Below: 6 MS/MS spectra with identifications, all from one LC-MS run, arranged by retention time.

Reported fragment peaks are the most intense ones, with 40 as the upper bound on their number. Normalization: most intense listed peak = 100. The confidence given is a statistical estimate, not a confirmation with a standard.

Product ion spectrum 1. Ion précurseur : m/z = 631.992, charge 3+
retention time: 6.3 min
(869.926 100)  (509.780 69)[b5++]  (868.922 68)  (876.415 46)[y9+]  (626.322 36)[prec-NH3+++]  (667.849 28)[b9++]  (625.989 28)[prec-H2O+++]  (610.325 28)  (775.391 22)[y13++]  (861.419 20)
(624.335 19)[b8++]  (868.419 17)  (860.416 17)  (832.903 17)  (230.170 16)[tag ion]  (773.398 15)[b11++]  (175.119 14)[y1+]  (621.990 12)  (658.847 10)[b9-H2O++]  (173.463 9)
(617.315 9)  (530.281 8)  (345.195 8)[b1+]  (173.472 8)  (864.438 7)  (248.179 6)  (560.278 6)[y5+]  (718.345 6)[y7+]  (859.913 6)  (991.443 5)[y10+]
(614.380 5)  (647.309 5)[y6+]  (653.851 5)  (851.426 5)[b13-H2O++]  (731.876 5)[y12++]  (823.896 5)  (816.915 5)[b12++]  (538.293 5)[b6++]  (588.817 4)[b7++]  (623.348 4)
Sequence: [+229.1629]-DSNK[+229.1629]DGTASPNSSR [confident, 99%]
Elemental formula: C70[13C]8H130N22[15N]2O30 | Theoretical neutral mass: 1892.9594 Da | Source protein: Serine/threonine-protein phosphatase 2A 56 kDa regulatory subunit (CTHT_0061290, G0SF98)

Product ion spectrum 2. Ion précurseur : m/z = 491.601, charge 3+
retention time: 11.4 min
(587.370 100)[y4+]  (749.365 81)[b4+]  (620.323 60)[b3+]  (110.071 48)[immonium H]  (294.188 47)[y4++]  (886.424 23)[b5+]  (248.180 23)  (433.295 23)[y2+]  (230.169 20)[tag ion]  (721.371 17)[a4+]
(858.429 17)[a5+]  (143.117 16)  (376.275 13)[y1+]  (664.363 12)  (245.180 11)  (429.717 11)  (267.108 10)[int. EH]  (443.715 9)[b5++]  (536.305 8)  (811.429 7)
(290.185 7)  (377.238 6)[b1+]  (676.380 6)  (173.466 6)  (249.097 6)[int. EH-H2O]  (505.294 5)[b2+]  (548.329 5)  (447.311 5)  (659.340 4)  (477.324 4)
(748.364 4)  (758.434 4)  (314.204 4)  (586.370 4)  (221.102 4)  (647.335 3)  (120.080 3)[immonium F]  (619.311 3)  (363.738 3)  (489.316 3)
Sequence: [+229.1629]-FQDEHPGGK[+229.1629] [confident, 99%]
Elemental formula: C60[13C]8H103N15[15N]2O19 | Theoretical neutral mass: 1471.7825 Da | Source protein: Acyl-CoA dehydrogenase-like protein (CTHT_0016640, G0S2B4)

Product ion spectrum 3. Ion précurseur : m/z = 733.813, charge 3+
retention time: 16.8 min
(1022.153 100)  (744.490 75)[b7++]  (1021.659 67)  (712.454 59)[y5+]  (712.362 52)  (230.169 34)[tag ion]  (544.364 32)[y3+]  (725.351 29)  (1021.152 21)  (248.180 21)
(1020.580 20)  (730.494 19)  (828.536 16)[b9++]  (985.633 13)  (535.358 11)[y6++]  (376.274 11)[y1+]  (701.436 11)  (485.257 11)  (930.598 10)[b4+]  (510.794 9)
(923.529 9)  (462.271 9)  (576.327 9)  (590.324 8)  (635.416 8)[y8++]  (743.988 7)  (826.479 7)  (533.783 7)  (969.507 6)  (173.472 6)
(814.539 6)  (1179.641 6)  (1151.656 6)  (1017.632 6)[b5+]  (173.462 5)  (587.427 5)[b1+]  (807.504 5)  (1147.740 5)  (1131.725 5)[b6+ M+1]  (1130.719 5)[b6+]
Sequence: [+229.1629]-K[+229.1629]TLESLK[+229.1629]PAPAK[+229.1629] [confident, 99%]
Elemental formula: C90[13C]16H183N19[15N]4O25 | Theoretical neutral mass: 2198.4174 Da | Source protein: Meiotic expression up-regulated protein 6 PH domain-containing protein (CTHT_0073550, G0SHV9)

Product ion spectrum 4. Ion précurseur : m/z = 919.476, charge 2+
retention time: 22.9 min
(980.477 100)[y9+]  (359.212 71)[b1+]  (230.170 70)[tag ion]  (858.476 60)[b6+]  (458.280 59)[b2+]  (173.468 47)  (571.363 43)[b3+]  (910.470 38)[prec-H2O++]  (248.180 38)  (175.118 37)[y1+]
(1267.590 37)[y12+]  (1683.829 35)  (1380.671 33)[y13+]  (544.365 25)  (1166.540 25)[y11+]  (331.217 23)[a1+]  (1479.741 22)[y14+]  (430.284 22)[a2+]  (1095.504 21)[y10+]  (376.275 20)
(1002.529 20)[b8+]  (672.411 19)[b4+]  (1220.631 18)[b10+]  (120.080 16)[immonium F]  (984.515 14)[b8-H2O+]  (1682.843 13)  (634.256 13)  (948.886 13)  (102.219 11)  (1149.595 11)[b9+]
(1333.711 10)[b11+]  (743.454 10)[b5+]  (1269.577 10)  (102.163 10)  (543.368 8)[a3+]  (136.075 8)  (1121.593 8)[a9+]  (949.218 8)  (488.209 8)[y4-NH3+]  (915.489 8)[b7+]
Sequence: [+229.1629]-EVLTADGSFAISNER [confident, 99%]
Elemental formula: C76[13C]4H129N20[15N]O28 | Theoretical neutral mass: 1836.9420 Da | Source protein: DUF2264 domain-containing protein (CTHT_0028140, G0S7H3)

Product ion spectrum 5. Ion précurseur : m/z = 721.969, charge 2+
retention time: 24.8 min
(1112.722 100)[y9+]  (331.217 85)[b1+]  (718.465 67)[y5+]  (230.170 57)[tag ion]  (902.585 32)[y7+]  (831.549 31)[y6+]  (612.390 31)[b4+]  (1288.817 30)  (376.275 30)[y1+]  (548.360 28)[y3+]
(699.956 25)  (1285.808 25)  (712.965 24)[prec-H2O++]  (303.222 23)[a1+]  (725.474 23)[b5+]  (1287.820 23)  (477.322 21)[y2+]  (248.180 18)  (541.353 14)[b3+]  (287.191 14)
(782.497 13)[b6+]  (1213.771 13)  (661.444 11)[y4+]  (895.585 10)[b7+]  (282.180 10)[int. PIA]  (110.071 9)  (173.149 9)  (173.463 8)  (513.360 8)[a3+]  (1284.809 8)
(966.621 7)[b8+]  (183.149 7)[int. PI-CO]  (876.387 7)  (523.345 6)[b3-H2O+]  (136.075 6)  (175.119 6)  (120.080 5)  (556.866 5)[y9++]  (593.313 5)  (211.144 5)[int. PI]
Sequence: [+229.1629]-TPIAIGLATK[+229.1629] [confident, 99%]
Elemental formula: C61[13C]8H121N13[15N]2O17 | Theoretical neutral mass: 1441.9274 Da | Source protein: Uncharacterized protein (CTHT_0051550, G0SDF0)

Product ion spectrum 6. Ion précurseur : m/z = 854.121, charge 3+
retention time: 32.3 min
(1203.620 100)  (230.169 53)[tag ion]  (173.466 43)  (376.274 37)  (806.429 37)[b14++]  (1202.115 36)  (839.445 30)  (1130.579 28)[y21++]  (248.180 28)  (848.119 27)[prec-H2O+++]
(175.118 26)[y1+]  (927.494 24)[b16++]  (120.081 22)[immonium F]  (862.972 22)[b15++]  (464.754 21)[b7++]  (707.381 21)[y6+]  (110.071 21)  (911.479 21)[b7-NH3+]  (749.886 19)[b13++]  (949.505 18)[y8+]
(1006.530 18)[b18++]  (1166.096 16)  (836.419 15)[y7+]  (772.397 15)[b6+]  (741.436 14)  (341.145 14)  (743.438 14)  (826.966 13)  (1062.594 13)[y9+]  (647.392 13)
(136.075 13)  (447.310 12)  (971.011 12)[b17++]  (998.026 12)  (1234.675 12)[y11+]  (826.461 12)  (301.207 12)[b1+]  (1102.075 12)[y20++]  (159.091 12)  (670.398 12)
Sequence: [+229.1629]-AGPSTERPTEATALLESALNFR [confident, 99%]
Elemental formula: C108[13C]4H183N30[15N]O37 | Theoretical neutral mass: 2559.3496 Da | Source protein: Putative sulfate transporter protein (CTHT_0064740, G0SG21)

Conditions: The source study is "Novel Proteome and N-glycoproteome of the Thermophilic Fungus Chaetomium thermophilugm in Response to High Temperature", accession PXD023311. Taxon: Thermochaetoides thermophila. Mycelium ground in liquid nitrogen, phenol extraction, trypsin digestion, TMT-10plex labelling, high-pH reversed-phase fractionation; HILIC glycopeptide enrichment with PNGase F deglycosylation; nanoLC-MS/MS data-dependent acquisition on Orbitrap. Conditions of this sample: strain: CGMCC 3.17990; material: mycelium; medium: CCM medium; time: 3 days growth; temperature: 30, 50 and 55 °C mixed in one TMT set; fraction: 10. Enzymatic digestion was performed using trypsin. Spectra were acquired by HCD fragmentation; the instrument was Q Exactive Plus.